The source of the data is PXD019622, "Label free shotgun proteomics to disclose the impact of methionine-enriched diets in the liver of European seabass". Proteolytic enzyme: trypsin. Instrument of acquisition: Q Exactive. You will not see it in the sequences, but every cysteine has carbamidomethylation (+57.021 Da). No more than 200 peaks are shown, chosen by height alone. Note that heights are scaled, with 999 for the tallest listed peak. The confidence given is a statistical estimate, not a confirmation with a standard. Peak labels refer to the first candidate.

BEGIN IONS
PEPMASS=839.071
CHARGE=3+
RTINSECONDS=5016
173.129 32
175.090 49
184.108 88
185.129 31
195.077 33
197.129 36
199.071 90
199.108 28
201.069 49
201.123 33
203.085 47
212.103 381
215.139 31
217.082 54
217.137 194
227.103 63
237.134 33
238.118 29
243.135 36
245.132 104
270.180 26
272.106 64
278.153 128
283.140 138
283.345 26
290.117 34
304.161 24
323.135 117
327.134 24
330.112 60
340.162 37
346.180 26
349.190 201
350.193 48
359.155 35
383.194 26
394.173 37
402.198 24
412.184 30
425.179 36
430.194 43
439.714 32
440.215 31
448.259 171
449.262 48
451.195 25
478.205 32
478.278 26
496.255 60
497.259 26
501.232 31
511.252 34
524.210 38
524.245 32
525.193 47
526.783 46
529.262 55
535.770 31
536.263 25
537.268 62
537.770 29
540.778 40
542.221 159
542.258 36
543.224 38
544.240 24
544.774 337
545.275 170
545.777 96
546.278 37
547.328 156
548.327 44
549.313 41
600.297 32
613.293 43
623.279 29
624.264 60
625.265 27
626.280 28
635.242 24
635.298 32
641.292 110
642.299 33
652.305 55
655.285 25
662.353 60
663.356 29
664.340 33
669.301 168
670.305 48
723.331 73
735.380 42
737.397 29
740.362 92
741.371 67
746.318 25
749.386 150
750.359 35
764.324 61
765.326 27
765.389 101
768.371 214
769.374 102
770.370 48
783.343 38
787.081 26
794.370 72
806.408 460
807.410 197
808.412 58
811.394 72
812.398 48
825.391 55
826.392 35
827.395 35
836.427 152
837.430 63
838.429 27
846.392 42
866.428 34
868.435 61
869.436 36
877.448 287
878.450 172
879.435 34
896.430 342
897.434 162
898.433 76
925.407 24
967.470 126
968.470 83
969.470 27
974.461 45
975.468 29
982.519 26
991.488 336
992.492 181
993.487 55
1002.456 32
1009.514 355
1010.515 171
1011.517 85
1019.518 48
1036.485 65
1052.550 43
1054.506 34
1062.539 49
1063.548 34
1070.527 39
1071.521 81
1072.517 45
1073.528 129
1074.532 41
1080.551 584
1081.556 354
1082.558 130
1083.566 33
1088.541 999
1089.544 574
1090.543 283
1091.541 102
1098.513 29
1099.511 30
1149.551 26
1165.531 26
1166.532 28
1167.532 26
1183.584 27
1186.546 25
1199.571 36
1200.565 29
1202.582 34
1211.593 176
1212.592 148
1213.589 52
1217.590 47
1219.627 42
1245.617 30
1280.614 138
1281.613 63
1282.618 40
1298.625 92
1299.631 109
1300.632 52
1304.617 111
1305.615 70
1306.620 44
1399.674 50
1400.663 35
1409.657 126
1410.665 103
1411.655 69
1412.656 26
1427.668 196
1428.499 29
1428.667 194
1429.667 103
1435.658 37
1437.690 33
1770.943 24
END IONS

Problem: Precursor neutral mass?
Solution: Take the m/z, subtract 1.00728, multiply what remains by 3, and you get 2514.191 Da.

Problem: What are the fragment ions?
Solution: 175.090 internal-AM-CO; 184.108 internal-PN-CO; 185.129 internal-AL; 199.071 internal-SE-H2O; 199.108 internal-EP-CO; 203.085 internal-AM; 212.103 internal-PN; 217.082 internal-SE; 217.137 a(2); 227.103 internal-EP; 237.134 internal-HV; 245.132 b(2); 270.180 internal-VVA; 272.106 internal-MTG-H2O; 278.153 y(2); 283.140 internal-PNA; 290.117 internal-MTG; 340.162 internal-PNAG; 346.180 b(3); 349.190 y(3); 350.193 y(3) 13C; 359.155 internal-GSDV; 412.184 internal-EPNA; 425.179 internal-TGEH; 439.714 b(9)-H2O^2+; 440.215 b(9)-H2O^2+ 13C; 448.259 y(4); 449.262 y(4) 13C; 535.770 y(11)-H2O^2+; 536.263 y(11)-NH3^2+; 540.778 b(11)^2+; 542.221 internal-PNAGSD; 543.224 internal-PNAGSD 13C; 544.774 y(11)^2+; 545.275 y(11)^2+ 13C; 545.777 y(11)^2+ 13C2; 546.278 y(11)^2+ 13C3; 547.328 y(5); 548.327 y(5) 13C; 662.353 y(6); 663.356 y(6) 13C; 669.301 b(6); 670.305 b(6) 13C; 749.386 y(7); 750.359 b(7)-H2O; 768.371 b(7); 769.374 b(7) 13C; 770.370 b(7) 13C2; 806.408 y(8); 807.410 y(8) 13C; 808.412 y(8) 13C2; 825.391 b(8); 826.392 b(8) 13C; 827.395 b(8) 13C2; 846.392 b(17)-H2O^2+; 868.435 a(9); 869.436 a(9) 13C; 877.448 y(9); 878.450 y(9) 13C; 896.430 b(9); 897.434 b(9) 13C; 898.433 b(9) 13C2; 974.461 y(10)-NH3; 975.468 y(10)-NH3 13C; 991.488 y(10); 992.492 y(10) 13C; 993.487 y(10) 13C2; 1009.514 b(10); 1010.515 b(10) 13C; 1011.517 b(10) 13C2; 1052.550 a(11); 1062.539 b(11)-H2O; 1063.548 b(11)-H2O 13C; 1070.527 y(11)-H2O; 1071.521 y(11)-NH3; 1072.517 y(11)-NH3 13C; 1080.551 b(11); 1081.556 b(11) 13C; 1082.558 b(11) 13C2; 1083.566 b(11) 13C3; 1088.541 y(11); 1089.544 y(11) 13C; 1090.543 y(11) 13C2; 1091.541 y(11) 13C3; 1199.571 y(12)-H2O; 1200.565 y(12)-H2O 13C; 1211.593 b(12); 1212.592 b(12) 13C; 1213.589 b(12) 13C2; 1217.590 y(12); 1280.614 b(13)-H2O; 1281.613 b(13)-H2O 13C; 1282.618 b(13)-H2O 13C2; 1298.625 b(13); 1299.631 b(13) 13C; 1300.632 b(13) 13C2; 1304.617 y(13); 1305.615 y(13) 13C; 1306.620 y(13) 13C2; 1399.674 a(14); 1409.657 b(14)-H2O; 1410.665 b(14)-H2O 13C; 1427.668 b(14); 1428.667 b(14) 13C; 1429.667 b(14) 13C2; 1435.658 y(14)

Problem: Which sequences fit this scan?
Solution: LMTGEHVGALAMSEPNAGSDVVAMK [0.99]

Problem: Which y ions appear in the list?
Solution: y2, y3, y4, y5, y6, y7, y8, y9, y10, y11, y12, y13 and y14.

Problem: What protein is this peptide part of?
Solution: Isovaleryl-CoA dehydrogenase, mitochondrial (ivd, A0A8C4HXF0), residues 141 to 165.

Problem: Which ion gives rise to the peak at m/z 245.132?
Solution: It is b(2) at m/z 245.132: the first 2 residues (LM), charge 1+.

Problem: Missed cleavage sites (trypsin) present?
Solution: No, none.